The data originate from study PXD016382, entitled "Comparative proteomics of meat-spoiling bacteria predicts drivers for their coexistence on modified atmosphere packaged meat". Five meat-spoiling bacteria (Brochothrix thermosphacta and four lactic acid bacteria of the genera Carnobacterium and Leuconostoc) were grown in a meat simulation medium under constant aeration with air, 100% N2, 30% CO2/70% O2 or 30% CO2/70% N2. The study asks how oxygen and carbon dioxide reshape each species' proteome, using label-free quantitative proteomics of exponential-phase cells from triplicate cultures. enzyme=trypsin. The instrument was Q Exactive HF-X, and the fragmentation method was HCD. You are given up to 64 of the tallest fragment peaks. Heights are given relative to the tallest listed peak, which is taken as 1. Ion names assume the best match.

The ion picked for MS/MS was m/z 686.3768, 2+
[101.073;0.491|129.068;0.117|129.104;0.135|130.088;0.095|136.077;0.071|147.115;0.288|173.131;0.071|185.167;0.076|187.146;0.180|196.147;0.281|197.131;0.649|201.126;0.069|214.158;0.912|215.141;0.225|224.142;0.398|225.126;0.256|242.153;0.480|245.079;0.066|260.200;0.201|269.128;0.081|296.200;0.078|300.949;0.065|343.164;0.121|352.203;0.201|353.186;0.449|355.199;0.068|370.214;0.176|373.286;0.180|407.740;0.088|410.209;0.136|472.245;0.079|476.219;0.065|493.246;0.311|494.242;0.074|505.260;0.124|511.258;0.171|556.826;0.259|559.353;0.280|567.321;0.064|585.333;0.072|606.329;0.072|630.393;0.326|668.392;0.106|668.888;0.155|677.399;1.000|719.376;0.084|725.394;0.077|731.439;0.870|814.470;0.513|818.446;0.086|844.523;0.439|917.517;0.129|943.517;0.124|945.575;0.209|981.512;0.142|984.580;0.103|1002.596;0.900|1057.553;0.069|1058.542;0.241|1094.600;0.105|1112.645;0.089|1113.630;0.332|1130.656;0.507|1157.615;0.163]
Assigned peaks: 101.073 (immonium Q) | 187.146 (a_2) | 197.131 (b_2-H2O) | 215.141 (b_2) | 296.200 (b_3-H2O) | 407.740 (y_7++) | 505.260 (y_4) | 814.470 (y_7) | 943.517 (y_8) | 1058.542 (y_9) | 1157.615 (y_10)
Proposed peptide: ITVDEPLVAMQR 0.90
Modifications: none | Error: +11.8 ppm | Matched intensity: 19% | Cleavages seen: 5 of 11 | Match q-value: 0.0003 | Protein: ATP-binding protein (KIJ12_01820, A0A9Q3XSH8) | Location: 811-822
Likely co-fragmented peptide: QLQGTITAGELLK, charge 2, m/z 686.41; its peaks: 147.115 (y_1) | 242.153 (b_2) | 260.200 (y_2) | 370.214 (b_3) | 373.286 (y_3) | 559.353 (y_5) | 630.393 (y_6) | 731.439 (y_7) | 844.523 (y_8) | 945.575 (y_9) | 1002.596 (y_10) | 1130.656 (y_11)